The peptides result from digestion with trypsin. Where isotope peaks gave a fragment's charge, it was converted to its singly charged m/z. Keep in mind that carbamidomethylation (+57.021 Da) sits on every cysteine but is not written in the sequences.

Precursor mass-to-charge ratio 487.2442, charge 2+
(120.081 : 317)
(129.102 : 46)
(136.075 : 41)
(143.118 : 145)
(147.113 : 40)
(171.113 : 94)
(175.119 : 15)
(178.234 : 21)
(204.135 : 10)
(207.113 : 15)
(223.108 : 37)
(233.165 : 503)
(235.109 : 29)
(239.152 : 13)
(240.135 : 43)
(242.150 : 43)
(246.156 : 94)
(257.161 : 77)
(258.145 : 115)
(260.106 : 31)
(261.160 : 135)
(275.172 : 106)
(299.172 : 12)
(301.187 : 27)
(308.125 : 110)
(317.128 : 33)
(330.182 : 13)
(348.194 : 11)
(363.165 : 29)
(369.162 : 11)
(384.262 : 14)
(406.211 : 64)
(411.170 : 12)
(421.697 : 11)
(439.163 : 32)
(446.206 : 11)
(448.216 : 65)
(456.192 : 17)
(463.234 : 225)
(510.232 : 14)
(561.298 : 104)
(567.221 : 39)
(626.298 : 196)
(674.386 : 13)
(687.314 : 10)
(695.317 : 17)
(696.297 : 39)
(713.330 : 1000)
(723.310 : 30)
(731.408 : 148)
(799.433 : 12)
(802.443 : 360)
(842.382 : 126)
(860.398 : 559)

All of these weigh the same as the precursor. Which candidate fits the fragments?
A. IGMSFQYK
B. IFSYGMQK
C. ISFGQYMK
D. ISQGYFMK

B; IFSYGMQK. Matched b and y ions stand at 3 for A, 9 for B, 4 for C and 2 for D.

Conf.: 0.99
Peak annotations: 120.081 is immonium F; 129.102 is y1-H2O; 136.075 is immonium Y; 147.113 is y1; 207.113 is internal-FS-CO; 233.165 is a2; 235.109 is internal-FS; 257.161 is y2-H2O; 258.145 is y2-NH3; 260.106 is internal-MQ; 261.160 is b2; 275.172 is y2; 308.125 is internal-SYG; 317.128 is internal-GMQ; 330.182 is b3-H2O; 348.194 is b3; 406.211 is y3; 421.697 is y7-H2O²⁺; 439.163 is internal-SYGM; 446.206 is y4-NH3; 463.234 is y4; 626.298 is y5; 695.317 is y6-H2O; 696.297 is y6-NH3; 713.330 is y6; 842.382 is y7-H2O; 860.398 is y7